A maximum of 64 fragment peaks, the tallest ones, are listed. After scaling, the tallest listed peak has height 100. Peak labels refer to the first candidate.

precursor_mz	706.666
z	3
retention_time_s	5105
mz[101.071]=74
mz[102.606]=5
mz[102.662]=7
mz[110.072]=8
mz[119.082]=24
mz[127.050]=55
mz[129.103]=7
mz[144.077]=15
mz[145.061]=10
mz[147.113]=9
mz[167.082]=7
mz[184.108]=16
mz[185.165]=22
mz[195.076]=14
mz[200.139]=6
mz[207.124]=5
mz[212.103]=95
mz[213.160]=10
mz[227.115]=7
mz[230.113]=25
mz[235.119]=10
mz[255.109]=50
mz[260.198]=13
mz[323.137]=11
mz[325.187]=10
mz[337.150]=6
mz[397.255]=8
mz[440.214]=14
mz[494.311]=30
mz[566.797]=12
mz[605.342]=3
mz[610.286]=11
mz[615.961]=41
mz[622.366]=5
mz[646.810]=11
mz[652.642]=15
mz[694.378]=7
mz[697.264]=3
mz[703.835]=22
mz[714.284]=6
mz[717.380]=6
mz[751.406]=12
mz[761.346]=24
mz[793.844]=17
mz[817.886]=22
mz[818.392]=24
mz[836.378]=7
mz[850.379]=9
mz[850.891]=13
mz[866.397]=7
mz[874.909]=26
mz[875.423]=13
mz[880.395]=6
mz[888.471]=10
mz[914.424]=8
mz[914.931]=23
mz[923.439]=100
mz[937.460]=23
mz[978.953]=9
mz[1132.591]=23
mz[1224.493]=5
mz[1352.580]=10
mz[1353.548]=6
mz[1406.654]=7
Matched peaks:
923.44: y15²⁺
212.10: internal-PN
101.07: imm Q
255.11: b2-H2O
615.96: y15³⁺
494.31: y4
874.91: y14²⁺
818.39: y13²⁺ iso1
761.35: y12²⁺
914.93: y15-NH3²⁺
1132.59: y9
817.89: y13²⁺
703.84: y11²⁺
184.11: internal-PN-CO
440.21: internal-PNLD
260.20: y2
751.41: y6
566.80: y9²⁺
646.81: y10²⁺
325.19: internal-PNL
235.12: internal-PH
888.47: y7
145.06: b1
978.95: y16-NH3²⁺
147.11: y1
110.07: imm H
397.26: y3
914.42: y15-H2O²⁺
1406.65: y11
129.10: y1-H2O
866.40: y14-NH3²⁺
714.28: internal-PNLDNC[+57.0215]
622.37: y5
207.12: internal-PH-CO
605.34: y5-NH3
Putative peptide: [+43.0058]-TQPNLDNC[+57.0215]PFHEQPHLK
Posterior probability: 90%
Lower-ranked matches: none
Share of listed intensity explained: 67%
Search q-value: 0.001

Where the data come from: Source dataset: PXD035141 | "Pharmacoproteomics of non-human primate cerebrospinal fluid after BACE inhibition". The sample material stems from Macaca mulatta. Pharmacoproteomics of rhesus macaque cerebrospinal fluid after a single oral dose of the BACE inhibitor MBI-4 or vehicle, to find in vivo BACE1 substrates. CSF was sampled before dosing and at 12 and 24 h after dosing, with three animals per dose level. Sample details: material: cerebrospinal fluid. Digestion of the proteins employed trypsin. Acquisition details: instrument Q Exactive, fragmentation HCD.